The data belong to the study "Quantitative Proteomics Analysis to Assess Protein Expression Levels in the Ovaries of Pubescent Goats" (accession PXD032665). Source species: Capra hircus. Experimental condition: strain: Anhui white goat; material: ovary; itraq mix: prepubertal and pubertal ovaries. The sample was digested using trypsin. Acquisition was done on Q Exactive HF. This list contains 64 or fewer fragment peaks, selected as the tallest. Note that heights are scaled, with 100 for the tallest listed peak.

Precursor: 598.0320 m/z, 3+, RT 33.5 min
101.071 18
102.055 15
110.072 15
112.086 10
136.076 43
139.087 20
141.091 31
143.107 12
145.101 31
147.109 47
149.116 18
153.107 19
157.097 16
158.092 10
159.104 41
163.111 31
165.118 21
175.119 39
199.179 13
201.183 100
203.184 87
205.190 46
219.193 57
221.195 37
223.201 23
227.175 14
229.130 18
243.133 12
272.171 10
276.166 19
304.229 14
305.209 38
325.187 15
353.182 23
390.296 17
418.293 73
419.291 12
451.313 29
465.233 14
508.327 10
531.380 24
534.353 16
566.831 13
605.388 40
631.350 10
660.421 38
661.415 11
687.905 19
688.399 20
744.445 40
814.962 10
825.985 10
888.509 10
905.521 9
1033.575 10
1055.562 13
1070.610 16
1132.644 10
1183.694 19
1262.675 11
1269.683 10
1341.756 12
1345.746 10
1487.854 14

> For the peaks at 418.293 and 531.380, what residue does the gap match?
The gap is 113.087, which matches leucine or isoleucine (L/I), residue mass 113.084.

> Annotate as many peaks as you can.
ion	m/z
y1 +K[+304.2054]	451.313
y2 +G	508.327
y3 +P	605.388
y8	1132.644
y8²⁺	566.831
y9²⁺ +E	631.350
y10²⁺ +L	687.905
b1 +[+304.2054]-L	418.293
b2 +L	531.380
b3 +E	660.421
b10	1341.756
y6-NH3	888.509
a1	390.296
immonium Q	101.071
immonium E	102.055
immonium R-NH3	112.086
cleaved tag	305.209

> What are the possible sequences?
  [+304.2054]-LLEVQGSRPGK[+304.2054] (99%)

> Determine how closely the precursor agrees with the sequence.
Expected m/z 598.0349; deviation -4.8 ppm.